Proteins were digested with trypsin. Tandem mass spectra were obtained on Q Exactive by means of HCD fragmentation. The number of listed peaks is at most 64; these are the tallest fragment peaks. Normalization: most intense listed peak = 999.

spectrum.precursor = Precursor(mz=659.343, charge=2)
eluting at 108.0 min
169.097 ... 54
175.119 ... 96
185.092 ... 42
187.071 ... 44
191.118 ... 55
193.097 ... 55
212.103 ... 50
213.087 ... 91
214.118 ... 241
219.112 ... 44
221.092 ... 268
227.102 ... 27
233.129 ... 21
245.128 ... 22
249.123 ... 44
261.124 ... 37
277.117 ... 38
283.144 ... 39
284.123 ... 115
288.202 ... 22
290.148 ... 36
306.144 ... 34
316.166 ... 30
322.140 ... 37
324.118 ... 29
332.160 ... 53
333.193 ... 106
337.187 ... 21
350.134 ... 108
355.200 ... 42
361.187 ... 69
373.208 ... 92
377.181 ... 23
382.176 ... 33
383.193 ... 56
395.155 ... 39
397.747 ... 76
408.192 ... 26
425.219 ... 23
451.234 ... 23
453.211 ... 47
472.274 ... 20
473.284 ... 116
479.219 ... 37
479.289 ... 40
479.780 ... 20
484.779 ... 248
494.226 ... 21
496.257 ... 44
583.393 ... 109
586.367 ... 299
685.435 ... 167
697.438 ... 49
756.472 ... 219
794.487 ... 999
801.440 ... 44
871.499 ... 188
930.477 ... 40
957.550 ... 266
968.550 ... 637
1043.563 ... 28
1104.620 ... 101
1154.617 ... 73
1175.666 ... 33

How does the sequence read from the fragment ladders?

For the precursor at m/z 659.343 in charge state 2+, the neutral mass is 1316.671 Da.

y ladder, starting at 19.018 for water plus a proton, read from the C-terminus:
y1 175.119: +156.101 = R
y2 288.202: +113.083 = L/I
y4 473.284: +185.082 = possibly A + N, or G + Q
y5 586.367: +113.083 = L/I
y6 685.435: +99.068 = V
y7 756.472: +71.037 = A
y8 871.499: +115.027 = D
y9 968.550: +97.051 = P
y? 1154.617: +186.067 = possibly W, or A + D, or E + G
From the end of the y ladder to the whole peptide (MH+): 163.06 = Y

b fragments, read from the N-terminus, starting with one proton (1.007):
b2 221.092: +220.085 = possibly G + Y
b3 350.134: +129.042 = E

The complement of y 1154.617 lies 57.02 from b 221.092: G

That gives YGEPDAVL[185.082 Da]LR; these steps do not settle the rest. L stands for leucine or isoleucine, which have the same mass.

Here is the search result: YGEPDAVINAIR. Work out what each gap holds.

185.082: NA, 185.080 by calculation
The peptide's calculated mass is 1316.672 Da.

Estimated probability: 99%
Fragment assignments:
m/z 175.119: y1
m/z 185.092: internal PD-CO
m/z 187.071: internal GE
m/z 193.097: a2
m/z 213.087: internal PD
m/z 221.092: b2
m/z 227.102: internal EP
m/z 284.123: internal GEP
m/z 288.202: y2
m/z 322.140: a3
m/z 350.134: b3
m/z 383.193: internal PDAV
m/z 473.284: y4
m/z 484.779: y9²⁺
m/z 586.367: y5
m/z 685.435: y6
m/z 756.472: y7
m/z 871.499: y8
m/z 968.550: y9
m/z 1154.617: y11